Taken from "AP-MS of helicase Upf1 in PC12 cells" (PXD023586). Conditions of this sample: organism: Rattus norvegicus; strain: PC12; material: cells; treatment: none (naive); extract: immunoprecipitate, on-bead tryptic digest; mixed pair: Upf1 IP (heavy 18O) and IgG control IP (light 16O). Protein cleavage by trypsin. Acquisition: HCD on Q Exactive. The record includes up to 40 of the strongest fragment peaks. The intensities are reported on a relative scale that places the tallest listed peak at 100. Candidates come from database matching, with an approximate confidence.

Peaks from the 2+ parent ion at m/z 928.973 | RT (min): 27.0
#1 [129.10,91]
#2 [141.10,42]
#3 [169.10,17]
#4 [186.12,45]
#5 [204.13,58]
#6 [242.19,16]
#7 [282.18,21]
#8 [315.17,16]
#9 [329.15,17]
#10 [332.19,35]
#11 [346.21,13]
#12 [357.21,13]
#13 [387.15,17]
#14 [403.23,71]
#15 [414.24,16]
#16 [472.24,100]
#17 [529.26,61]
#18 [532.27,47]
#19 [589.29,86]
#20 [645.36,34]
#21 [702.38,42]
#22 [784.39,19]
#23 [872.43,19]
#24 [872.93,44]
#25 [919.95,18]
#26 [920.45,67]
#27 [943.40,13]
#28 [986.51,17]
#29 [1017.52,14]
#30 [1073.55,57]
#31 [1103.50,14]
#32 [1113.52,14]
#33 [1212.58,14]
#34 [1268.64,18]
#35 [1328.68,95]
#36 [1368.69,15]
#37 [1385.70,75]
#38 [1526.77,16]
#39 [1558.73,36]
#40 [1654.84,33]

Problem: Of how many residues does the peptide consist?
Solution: 17 amino acid residues.

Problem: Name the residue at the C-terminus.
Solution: Lysine (K)

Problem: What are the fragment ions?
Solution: y1-H2O (129.10), b2 (242.19), EAQ internal (329.15), y3 (346.21), b3 (357.21), b4 (472.24), y5 (532.27), y6 (645.36), b7 (784.39), y16 2+ (872.43), precursor-H2O 2+ (919.95), precursor-NH3 2+ (920.45), y9 (986.51), y10 (1073.55), b11 (1212.58), y13 (1385.70)

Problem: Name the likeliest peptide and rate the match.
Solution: LKDDPSQSNNLLGEAQK
Certainty: almost certain

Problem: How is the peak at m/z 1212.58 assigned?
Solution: The signal at m/z 1212.58 is annotated b11: the first 11 residues (LKDDPSQSNNL), charge 1+.

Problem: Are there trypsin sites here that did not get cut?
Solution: 1 skipped, after K2.

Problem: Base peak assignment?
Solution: The ion b4 accounts for m/z 472.24: the first 4 residues (LKDD), charge 1+.